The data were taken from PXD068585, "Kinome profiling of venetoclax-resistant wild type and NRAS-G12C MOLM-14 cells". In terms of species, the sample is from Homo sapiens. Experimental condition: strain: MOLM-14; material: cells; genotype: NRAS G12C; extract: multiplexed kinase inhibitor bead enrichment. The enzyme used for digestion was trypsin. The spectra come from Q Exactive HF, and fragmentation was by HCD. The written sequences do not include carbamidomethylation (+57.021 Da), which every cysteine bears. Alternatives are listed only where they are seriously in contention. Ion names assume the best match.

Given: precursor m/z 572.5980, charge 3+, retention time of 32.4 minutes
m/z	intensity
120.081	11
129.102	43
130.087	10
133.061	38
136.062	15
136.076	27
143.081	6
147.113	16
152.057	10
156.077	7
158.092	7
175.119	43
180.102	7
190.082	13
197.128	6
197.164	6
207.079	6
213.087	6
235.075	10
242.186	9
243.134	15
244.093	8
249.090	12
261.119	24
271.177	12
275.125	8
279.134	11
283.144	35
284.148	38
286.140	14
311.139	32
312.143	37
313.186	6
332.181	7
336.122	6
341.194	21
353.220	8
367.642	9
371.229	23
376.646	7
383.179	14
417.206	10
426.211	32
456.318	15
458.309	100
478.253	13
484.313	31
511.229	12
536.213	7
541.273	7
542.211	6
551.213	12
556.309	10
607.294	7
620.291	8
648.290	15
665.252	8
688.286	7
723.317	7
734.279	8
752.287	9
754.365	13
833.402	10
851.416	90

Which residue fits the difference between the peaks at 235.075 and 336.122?
Observed difference: 101.047. Matching residue: threonine (T). Residue mass: 101.048.

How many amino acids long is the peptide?
Peptide length = 15 residues.

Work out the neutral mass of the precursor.
Multiplying (m/z − 1.00728) by 3 gives a neutral mass of 1714.772 Da.

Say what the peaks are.
120.081 [imm(F)], 129.102 [y1-H2O+], 130.087 [y1-NH3+], 147.113 [y1+], 207.079 [a2+], 235.075 [b2+], 336.122 [b3+], 341.194 [y3+], 417.206 [y7-H2O++], 426.211 [y7++], 478.253 [y4+], 511.229 [internal PFEH], 551.213 [b5+], 607.294 [y5+], 648.290 [internal PFEHH], 665.252 [b6+], 688.286 [b7-CH4SO+], 734.279 [b7-H2O+], 752.287 [b7+], 754.365 [y6+], 833.402 [y7-H2O+], 851.416 [y7+]

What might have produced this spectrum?
M[Oxidation]STSQNSIPFEHHGK
Match probability: 99%

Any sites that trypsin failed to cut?
Zero missed sites.

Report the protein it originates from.
Isoform 2 of Casein kinase I isoform delta (CSNK1D, P48730-2), residues 395 to 409.